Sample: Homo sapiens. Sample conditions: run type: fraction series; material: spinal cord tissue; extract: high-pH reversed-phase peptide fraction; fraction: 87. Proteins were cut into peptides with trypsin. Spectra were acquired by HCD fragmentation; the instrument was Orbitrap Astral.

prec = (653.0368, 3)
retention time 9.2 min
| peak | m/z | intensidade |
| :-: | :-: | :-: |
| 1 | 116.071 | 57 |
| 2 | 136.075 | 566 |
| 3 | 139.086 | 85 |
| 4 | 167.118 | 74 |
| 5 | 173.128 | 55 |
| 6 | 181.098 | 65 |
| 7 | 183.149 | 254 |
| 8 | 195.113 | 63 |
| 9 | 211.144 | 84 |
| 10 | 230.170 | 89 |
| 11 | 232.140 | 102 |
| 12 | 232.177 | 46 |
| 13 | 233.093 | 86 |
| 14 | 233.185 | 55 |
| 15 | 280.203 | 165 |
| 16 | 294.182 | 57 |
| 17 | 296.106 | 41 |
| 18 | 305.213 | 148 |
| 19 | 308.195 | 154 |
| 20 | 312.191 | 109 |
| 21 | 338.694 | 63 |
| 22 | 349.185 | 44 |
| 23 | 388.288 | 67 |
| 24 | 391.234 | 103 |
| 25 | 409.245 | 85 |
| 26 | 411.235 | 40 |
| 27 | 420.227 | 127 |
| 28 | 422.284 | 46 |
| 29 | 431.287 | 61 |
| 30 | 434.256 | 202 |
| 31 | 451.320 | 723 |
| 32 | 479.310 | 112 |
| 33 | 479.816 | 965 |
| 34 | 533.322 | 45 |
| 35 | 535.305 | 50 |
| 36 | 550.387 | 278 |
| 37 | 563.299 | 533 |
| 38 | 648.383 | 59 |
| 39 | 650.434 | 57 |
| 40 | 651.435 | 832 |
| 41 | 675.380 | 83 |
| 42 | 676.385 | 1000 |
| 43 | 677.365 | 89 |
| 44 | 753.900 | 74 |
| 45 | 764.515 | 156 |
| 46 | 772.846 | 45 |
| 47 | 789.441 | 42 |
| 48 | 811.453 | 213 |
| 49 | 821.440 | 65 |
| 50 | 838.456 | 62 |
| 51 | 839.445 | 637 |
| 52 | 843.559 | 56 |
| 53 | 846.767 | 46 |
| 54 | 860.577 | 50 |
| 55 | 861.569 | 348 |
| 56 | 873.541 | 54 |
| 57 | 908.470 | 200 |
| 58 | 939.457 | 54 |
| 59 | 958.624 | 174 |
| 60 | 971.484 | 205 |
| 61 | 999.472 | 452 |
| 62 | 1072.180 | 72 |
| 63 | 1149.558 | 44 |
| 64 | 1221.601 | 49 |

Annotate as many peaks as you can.
451.320 -> y1+ +K[TMTpro]; 550.387 -> y2+ +V; 651.435 -> y3+ +T; 764.515 -> y4+ +I; 861.569 -> y5+ +P; 431.287 -> y5++; 958.624 -> y6+ +P; 479.816 -> y6++; 434.256 -> b1+ +[TMTpro]-E; 563.299 -> b2+ +E; 676.385 -> b3+ +L; 839.445 -> b4+ +Y; 999.472 -> b5+ +C[Carbamidomethyl]; 843.559 -> y5-H2O+; 422.284 -> y5-H2O++; 821.440 -> b4-H2O+; 535.305 -> a2+; 648.383 -> a3+; 811.453 -> a4+; 971.484 -> a5+; 167.118 -> PP-CO internal; 183.149 -> PI-CO internal; 195.113 -> PP internal; 211.144 -> PI internal; 294.182 -> PIT-H2O internal; 308.195 -> PPI internal; 312.191 -> PIT internal; 409.245 -> PPIT internal; 136.075 -> immonium Y; 305.213 -> tag ion

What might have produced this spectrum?
1) [TMTpro]-EELYC[Carbamidomethyl]PPITVK[TMTpro] [very high]

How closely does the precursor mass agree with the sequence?
The theoretical value, m/z 653.0369, yields a relative error of -0.1 ppm.

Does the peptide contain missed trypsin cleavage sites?
There are none.